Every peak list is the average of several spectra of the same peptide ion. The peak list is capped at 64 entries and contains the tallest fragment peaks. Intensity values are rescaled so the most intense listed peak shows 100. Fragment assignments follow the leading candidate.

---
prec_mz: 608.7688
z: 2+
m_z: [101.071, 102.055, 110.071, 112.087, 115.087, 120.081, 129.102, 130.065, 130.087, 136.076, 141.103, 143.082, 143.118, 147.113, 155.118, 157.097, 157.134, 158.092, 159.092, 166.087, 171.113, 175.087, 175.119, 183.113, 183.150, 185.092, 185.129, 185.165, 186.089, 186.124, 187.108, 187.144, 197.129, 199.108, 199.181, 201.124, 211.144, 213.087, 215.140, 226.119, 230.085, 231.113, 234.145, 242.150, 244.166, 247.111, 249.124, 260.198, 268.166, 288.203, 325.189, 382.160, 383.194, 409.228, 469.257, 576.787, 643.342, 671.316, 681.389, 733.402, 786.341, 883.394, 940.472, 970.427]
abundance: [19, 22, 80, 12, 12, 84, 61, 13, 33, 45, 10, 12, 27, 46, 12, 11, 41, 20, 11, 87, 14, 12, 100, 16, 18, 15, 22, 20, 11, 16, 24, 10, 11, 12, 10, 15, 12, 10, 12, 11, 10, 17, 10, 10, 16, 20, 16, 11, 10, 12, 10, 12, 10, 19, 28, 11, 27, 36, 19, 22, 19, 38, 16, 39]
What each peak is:
* 175.12 = y1
* 469.26 = y3
* 671.32 = y5
* 786.34 = y6
* 883.39 = y7
* 970.43 = y8
* 247.11 = b2
* 158.09 = y1-NH3
* 183.11 = b2-CH4SO
* 112.09 = Imm-R-NH3
* 120.08 = Imm-F
Peptide: VM[Oxidation]SPDSDFFR
Probability: 99%
Modified residues: oxidation on M2
Molecular formula: C53H77N13O18S
Bond coverage: 6 of 9
Source protein: Modulator of FtsH protease HflC (hflC, P0ABC3)
Location: 315-324
Organism: Escherichia coli
Order taken from the database: V1-M2, S6-D7

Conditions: The sample under study is from Escherichia coli. Fragmentation: HCD.